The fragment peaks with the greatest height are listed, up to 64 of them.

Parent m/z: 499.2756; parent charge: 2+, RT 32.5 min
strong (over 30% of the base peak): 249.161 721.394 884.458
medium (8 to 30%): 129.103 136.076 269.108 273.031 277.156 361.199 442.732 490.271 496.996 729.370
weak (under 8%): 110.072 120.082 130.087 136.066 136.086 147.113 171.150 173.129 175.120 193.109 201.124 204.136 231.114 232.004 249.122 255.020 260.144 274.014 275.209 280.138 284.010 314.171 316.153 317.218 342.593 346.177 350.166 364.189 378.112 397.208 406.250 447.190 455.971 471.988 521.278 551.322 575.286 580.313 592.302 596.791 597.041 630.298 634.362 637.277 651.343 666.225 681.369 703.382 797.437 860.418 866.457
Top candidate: IYSLDMKK, probability 99%
Modified residues: none
Calculated monoisotopic mass: 996.5314 Da
Matched intensity: 73%
Residues whose order the peaks leave open: none
Fragment ions: y1-H2O 129.103, y1-NH3 130.087, immonium Y 136.076, y1 147.113, internal SL-CO 173.129, internal SL 201.124, a2 249.161, internal MK 260.144, y2 275.209, b2 277.156, internal SLD 316.153, b3-H2O 346.177, y6++ 361.199, b3 364.189, y3 406.250, y7++ 442.732, internal SLDM 447.190, prec-H2O++ 490.271, y4 521.278, b5 592.302, y5 634.362, y6-H2O 703.382, y6 721.394, y7 884.458

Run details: The sample under study is from Homo sapiens. The proteins had been digested by trypsin. Fragmentation: HCD.